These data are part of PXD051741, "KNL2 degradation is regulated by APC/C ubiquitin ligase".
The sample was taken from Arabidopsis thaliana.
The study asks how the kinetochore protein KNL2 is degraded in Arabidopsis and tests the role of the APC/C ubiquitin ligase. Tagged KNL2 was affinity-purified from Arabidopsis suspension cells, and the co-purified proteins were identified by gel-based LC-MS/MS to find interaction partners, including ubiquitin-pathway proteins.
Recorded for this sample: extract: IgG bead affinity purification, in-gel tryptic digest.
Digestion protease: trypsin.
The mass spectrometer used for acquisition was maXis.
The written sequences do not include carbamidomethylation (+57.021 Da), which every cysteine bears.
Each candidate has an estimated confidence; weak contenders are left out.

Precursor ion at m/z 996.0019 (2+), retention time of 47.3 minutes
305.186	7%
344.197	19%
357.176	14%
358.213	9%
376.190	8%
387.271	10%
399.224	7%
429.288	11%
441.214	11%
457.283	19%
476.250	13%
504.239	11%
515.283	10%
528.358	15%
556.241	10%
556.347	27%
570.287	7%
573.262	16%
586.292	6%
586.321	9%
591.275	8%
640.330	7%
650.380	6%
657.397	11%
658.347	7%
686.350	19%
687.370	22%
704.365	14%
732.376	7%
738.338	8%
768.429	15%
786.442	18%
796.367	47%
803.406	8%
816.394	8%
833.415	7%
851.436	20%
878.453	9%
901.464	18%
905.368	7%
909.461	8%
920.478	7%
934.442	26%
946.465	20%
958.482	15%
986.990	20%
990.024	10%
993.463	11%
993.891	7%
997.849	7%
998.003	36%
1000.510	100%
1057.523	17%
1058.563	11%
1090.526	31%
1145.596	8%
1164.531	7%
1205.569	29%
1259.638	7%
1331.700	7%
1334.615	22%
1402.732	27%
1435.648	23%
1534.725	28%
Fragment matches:
m/z 344.197: b3
m/z 358.213: internal PFI
m/z 387.271: y3
m/z 429.288: a4
m/z 457.283: b4
m/z 528.358: a5
m/z 556.347: b5
m/z 586.321: y5-NH3
m/z 657.397: b6
m/z 687.370: internal PFIVTE
m/z 732.376: y6
m/z 768.429: b7-H2O
m/z 786.442: b7
m/z 901.464: b8
m/z 934.442: y8
m/z 946.465: y17 2+
m/z 958.482: b9
m/z 986.990: parent-H2O 2+
m/z 1090.526: y10
m/z 1205.569: y11
m/z 1259.638: b12
m/z 1334.615: y12
m/z 1435.648: y13
m/z 1534.725: y14
Likeliest peptide: VPFIVTEN[Deamidated]GVSDETDVIR, very high, 99%
Monoisotopic mass: 1989.9895 Da | Mass error: -0.1 ppm | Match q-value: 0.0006 | Neutral mass: 1989.989 Da | Order not fixed by the main ion series: P2-F3, S11-D12, E13-D15, V16-R18